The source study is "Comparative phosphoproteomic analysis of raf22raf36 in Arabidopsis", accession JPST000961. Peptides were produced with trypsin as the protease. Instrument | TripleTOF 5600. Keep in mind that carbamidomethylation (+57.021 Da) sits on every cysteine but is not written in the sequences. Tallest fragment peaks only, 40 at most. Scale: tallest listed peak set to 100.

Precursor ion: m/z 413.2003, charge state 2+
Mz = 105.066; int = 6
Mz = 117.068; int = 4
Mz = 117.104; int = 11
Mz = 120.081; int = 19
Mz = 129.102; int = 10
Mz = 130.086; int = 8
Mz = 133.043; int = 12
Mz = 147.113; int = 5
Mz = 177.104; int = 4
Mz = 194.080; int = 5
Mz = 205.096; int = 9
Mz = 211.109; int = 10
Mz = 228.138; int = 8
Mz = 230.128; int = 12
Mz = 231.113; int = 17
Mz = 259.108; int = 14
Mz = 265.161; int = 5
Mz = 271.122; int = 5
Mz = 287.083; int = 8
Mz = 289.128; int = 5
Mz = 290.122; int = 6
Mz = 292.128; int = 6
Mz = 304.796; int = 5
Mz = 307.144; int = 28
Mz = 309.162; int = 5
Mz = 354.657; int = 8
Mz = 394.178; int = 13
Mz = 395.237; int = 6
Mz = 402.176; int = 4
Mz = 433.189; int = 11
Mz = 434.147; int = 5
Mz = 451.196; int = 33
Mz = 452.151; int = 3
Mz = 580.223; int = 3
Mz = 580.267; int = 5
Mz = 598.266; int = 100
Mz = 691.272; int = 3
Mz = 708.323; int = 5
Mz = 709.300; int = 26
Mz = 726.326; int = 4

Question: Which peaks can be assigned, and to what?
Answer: y1 147.11 | y2 307.14 | y3 394.18 | y4 451.20 | y5 598.27 | y6 726.33 | b2 228.14 | y1-H2O 129.10 | y1-NH3 130.09 | y2-NH3 290.12 | y4-H2O 433.19 | y6-H2O 708.32 | y6-NH3 709.30 | y6-H2O^2 354.66 | b2-NH3 211.11 | int FG-CO 177.10 | int FG 205.10 | int FGS 292.13 | F immonium 120.08 | C(cam) immonium 133.04

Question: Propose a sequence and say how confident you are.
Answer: VQFGSCK (confidence 99%)

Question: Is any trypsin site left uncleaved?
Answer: No, none.